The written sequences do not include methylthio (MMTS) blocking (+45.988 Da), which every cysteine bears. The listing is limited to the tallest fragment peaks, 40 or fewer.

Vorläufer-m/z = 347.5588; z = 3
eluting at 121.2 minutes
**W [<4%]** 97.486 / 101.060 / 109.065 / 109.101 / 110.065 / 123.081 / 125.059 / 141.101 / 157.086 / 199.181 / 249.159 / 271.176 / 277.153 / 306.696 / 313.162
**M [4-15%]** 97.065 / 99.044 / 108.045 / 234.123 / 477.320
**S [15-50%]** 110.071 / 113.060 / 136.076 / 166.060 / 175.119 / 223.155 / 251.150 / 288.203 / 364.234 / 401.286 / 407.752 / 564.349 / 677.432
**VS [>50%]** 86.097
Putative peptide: LIHLYLLR
P(correct): 99%
PTMs: none
Mass error: +0.3 ppm
Explained intensity: 78%
Cleavages seen: 6 of 7
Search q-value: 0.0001
Protein's organism: Saccharomyces cerevisiae
Order not shown by the fragments: none
Fragment annotation: {"y(1)": 175.119, "y(2)": 288.203, "y(3)": 401.286, "y(4)": 564.349, "y(5)": 677.432, "y(6)^2+": 407.752, "b(3)": 364.234, "b(4)": 477.320, "y(2)-NH3": 271.176, "a(2)": 199.181, "int. IH-CO": 223.155, "int. LY-CO": 249.159, "int. IH": 251.150, "int. LY": 277.153, "imm L/I": 86.097, "imm H": 110.071, "imm Y": 136.076}

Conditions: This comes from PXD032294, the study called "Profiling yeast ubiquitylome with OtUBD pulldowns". Taxonomy: Saccharomyces cerevisiae. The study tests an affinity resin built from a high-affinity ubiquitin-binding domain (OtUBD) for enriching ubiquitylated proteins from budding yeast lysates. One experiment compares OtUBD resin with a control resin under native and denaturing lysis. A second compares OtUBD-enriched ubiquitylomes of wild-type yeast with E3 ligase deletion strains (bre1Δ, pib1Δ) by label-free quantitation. Protease: trypsin. Mass spectrometer used: Q Exactive.